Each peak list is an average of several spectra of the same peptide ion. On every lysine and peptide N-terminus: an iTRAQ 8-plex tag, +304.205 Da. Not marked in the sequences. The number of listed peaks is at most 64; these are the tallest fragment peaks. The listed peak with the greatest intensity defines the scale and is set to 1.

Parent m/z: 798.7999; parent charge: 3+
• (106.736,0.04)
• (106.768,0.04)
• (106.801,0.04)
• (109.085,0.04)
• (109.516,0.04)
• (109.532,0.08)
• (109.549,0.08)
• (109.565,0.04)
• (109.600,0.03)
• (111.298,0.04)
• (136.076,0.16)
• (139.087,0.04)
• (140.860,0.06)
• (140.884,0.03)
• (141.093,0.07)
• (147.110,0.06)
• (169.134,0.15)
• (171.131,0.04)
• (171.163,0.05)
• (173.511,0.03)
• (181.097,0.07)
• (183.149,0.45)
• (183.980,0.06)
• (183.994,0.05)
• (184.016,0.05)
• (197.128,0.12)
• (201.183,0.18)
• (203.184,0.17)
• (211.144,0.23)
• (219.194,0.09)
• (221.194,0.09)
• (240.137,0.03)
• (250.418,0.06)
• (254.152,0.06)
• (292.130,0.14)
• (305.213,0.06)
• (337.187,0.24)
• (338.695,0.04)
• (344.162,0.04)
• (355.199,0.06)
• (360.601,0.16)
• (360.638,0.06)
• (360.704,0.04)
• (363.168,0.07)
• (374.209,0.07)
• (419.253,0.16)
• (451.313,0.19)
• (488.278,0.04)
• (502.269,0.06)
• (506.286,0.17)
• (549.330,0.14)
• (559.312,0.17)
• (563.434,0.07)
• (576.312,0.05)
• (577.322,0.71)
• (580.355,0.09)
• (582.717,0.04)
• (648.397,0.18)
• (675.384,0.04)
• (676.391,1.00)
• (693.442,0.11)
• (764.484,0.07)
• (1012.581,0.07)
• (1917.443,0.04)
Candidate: NSAVPVGTVPIYQALEK [99%]
Monoisotopic mass: 2393.3780 Da
Organism: Arabidopsis thaliana
Residues whose order the peaks leave open: P5-Q13
Explained peaks: immonium Y 136.076, VP-CO internal 169.134, PI-CO internal 183.149, VP internal 197.128, PI internal 211.144, PVG internal 254.152, YQ internal 292.130, whole tag 305.213, SAVP internal 355.199, YQA internal 363.168, PIY internal 374.209, b1 419.253, y1 451.313, b2-H2O 488.278, PIYQ internal 502.269, b2 506.286, a3 549.330, b3-H2O 559.312, b3 577.322, y2 580.355, a4 648.397, b4 676.391, y3 693.442, y4 764.484

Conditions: Source organism: Arabidopsis thaliana. The fragments were produced by HCD.